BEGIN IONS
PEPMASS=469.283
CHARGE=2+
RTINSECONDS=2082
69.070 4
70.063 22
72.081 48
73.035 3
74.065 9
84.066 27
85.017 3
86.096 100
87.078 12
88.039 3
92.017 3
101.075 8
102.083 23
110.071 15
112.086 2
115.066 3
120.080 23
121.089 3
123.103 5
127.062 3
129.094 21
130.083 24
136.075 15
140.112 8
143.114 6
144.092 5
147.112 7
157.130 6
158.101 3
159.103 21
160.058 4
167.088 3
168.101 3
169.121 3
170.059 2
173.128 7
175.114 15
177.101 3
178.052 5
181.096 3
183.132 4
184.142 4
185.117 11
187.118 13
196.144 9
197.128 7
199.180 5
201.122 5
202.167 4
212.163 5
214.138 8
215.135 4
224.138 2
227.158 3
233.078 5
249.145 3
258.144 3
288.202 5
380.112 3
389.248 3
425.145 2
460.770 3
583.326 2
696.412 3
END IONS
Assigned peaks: y2 288.20 | y3 389.25 | y5 583.33 | y6 696.41 | b2-H2O 224.14 | parent-NH3^2 460.77 | imm. L/I 86.10 | imm. H 110.07 | imm. R-NH3 112.09
Proposed sequence: QILGHTLR, 0.35; alternatively something unlisted, 0.65
Neutral mass: 936.551 Da

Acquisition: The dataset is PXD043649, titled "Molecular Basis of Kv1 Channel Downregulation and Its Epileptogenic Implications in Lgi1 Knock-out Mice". Biological source: Mus musculus. The sample: extract: anti-Kv1.2 immunoprecipitate (CHAPS-solubilised). Protease used: trypsin. MS/MS acquired on Q Exactive.